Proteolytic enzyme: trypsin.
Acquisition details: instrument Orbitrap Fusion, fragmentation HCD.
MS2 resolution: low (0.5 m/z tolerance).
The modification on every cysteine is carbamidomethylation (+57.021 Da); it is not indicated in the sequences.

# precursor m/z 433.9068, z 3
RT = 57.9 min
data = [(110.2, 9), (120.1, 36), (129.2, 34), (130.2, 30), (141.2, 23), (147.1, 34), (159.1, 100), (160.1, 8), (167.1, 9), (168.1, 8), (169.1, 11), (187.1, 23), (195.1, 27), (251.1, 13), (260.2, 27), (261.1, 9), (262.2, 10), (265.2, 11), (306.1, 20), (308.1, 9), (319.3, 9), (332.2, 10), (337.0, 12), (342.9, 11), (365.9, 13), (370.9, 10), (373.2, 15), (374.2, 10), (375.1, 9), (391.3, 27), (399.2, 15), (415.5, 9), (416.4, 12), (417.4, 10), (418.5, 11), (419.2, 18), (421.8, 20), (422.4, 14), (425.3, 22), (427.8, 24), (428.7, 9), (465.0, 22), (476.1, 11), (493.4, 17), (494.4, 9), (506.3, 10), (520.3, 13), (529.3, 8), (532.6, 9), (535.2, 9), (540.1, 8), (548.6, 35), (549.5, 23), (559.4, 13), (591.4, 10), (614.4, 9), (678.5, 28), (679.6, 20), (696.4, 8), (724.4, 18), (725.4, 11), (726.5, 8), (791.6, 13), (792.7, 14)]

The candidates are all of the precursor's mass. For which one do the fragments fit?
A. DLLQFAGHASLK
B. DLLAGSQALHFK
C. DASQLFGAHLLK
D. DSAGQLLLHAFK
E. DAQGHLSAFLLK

The answer is E. How many b and y ions does each candidate match? 6 for A, 3 for B, 7 for C, 5 for D and 12 for E.

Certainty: 0.99
Peak assignments:
ion	m/z
y1	147.1
y2	260.2
y3	373.2
y4	520.3
y5	591.4
y6	678.5
y8^2+	465.0
y9^2+	493.4
b2	187.1
y1-H2O	129.2
b2-H2O	169.1
a2	159.1
imm(H)	110.2
imm(F)	120.1